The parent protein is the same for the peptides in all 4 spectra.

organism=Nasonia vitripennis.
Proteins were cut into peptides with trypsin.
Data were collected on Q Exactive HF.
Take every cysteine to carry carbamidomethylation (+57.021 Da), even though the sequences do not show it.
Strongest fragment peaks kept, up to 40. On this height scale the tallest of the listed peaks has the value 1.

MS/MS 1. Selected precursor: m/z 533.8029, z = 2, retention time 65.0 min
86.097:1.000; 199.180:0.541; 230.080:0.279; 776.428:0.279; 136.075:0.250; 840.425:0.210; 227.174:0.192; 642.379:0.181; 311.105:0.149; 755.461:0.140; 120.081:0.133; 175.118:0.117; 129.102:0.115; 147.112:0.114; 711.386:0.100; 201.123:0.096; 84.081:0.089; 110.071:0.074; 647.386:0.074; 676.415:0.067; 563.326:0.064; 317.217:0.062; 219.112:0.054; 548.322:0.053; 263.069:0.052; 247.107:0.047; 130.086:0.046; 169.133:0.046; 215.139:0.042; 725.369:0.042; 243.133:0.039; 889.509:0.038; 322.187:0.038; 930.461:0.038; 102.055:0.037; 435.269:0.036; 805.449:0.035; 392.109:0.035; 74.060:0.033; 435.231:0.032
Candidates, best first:
1) IIEYLLM(ox)R (near certain)
Fragment ions:
immonium L/I: 86.097
immonium E: 102.055
immonium Y: 136.075
y1: 175.118
a2: 199.180
internal-IE-CO: 215.139
b2: 227.174
internal-IE: 243.133
y3: 435.231
y4: 548.322
y5-CH4SO: 647.386
y5: 711.386
y6-CH4SO: 776.428
y6: 840.425
y7-CH4SO: 889.509

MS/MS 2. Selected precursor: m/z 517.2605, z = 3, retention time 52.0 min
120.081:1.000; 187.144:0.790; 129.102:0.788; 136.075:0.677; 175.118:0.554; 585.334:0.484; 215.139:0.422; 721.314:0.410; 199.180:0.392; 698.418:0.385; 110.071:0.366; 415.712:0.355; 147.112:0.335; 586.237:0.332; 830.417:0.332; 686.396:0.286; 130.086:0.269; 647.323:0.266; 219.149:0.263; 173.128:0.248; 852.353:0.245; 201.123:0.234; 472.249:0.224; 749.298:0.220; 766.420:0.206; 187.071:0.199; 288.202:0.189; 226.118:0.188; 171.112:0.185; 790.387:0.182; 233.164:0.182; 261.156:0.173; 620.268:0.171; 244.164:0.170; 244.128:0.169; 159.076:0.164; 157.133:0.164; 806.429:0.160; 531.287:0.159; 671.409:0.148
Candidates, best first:
1) SIRDIIMTCESPK (near certain)
Fragment ions:
y1-H2O: 129.102
y1-NH3: 130.086
y1: 147.112
a2: 173.128
b2: 201.123
y2: 244.164
b4: 472.249
b5: 585.334
y5: 620.268
b6: 698.418
y6: 721.314
y7: 852.353

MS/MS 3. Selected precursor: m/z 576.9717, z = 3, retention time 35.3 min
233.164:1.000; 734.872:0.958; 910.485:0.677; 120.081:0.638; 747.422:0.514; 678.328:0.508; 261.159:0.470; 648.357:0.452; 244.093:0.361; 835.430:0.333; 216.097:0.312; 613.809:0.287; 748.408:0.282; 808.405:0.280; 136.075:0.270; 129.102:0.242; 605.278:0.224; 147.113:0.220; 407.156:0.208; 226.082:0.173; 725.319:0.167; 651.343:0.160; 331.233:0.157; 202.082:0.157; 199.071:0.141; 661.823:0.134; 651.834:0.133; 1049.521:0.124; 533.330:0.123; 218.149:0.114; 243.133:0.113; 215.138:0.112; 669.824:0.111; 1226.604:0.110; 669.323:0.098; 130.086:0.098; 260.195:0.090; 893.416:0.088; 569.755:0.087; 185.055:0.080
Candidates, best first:
1) LFIESAGEEREHAIK (near certain)
Fragment ions:
immonium F: 120.081
y1-H2O: 129.102
y1-NH3: 130.086
y1: 147.113
internal-IE-CO: 215.138
internal-SAG: 216.097
a2: 233.164
internal-IE: 243.133
y2: 260.195
b2: 261.159
y3: 331.233
y11(2+): 613.809
y12-H2O(2+): 669.323
y12-NH3(2+): 669.824
y12(2+): 678.328
y13(2+): 734.872
y14(2+): 808.405
y11: 1226.604
Likely co-fragmented peptide: NEYVDTTIAK, charge 2, m/z 577.29; its peaks: y2 218.149, b2 244.093, b3 407.156, y5 533.330, y6 648.357, y7 747.422, y8 910.485

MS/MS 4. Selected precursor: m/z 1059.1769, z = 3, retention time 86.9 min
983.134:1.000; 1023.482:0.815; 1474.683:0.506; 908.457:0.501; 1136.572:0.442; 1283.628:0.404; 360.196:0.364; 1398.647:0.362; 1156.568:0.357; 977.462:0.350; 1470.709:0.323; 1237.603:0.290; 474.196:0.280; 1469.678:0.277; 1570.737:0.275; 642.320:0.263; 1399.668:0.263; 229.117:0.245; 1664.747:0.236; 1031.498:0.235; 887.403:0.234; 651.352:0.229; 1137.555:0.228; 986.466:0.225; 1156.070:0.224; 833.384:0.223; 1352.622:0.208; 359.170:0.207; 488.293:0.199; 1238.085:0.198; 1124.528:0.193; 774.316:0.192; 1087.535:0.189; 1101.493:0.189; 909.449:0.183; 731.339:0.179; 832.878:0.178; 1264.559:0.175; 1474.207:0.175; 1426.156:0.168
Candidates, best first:
1) DIPFNDYHLVDYLTADFLDEQYKGQR (near certain)
Fragment ions:
b2: 229.117
internal-PFN: 359.170
y3: 360.196
internal-PFND: 474.196
y4: 488.293
y10(2+): 642.320
y5: 651.352
internal-PFNDYH: 774.316
y7: 908.457
y24(3+): 983.134
y8: 1023.482
y18(2+): 1087.535
y9: 1136.572
y19(2+): 1156.070
y19(2+) 13C: 1156.568
y20(2+): 1237.603
y10: 1283.628
y11: 1398.647
b23-H2O(2+): 1399.668
y12: 1469.678
y24(2+): 1474.207
b12-H2O: 1474.683
y13: 1570.737

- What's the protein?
  Ferritin (100116376, A0A7M6UVZ8).

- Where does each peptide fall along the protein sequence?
  LFIESAGEEREHAIK (80-94), IIEYLLMR (95-102), SIRDIIMTCESPK (144-156), DIPFNDYHLVDYLTADFLDEQYKGQR (157-182).

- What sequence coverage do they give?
  covered=62; length=215 residues; coverage=29%